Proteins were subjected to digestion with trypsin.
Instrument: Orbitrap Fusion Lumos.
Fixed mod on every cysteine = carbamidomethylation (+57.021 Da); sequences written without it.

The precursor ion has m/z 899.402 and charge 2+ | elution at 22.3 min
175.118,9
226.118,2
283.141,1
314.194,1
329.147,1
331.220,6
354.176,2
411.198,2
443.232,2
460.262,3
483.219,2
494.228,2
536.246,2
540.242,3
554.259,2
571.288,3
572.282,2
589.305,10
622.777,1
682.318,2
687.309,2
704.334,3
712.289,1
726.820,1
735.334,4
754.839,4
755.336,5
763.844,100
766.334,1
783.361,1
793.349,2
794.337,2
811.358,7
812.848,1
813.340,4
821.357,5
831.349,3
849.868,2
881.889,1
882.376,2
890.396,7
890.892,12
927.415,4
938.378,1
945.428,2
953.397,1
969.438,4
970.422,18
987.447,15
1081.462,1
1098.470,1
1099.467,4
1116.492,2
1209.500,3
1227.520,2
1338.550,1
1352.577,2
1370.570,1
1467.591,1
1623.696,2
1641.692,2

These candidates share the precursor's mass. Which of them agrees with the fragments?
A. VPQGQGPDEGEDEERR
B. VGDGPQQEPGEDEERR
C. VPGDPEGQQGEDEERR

Candidate B.

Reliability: confident
Explained peaks:
y1 175.12
internal PQ 226.12
internal GPQ 283.14
y2-NH3 314.19
b4 329.15
y2 331.22
internal PQQ 354.18
internal GPQQ 411.20
y3-NH3 443.23
y3 460.26
internal PQQE 483.22
y8++ 494.23
b6-H2O 536.25
b6 554.26
y4-NH3 572.28
y4 589.31
y10++ 622.78
b7 682.32
y5-NH3 687.31
y5 704.33
y12-NH3++ 726.82
y12++ 735.33
y13-H2O++ 754.84
y13-NH3++ 755.34
y13++ 763.84
a8 783.36
b8-H2O 793.35
b8-NH3 794.34
b8 811.36
y14-NH3++ 812.85
y14++ 821.36
y15++ 849.87
y7 890.40
precursor-NH3++ 890.89
y8-H2O 969.44
y8-NH3 970.42
y8 987.45
y9-NH3 1099.47
y9 1116.49
b12 1209.50
y10-NH3 1227.52
b13 1338.55
b14 1467.59
b15 1623.70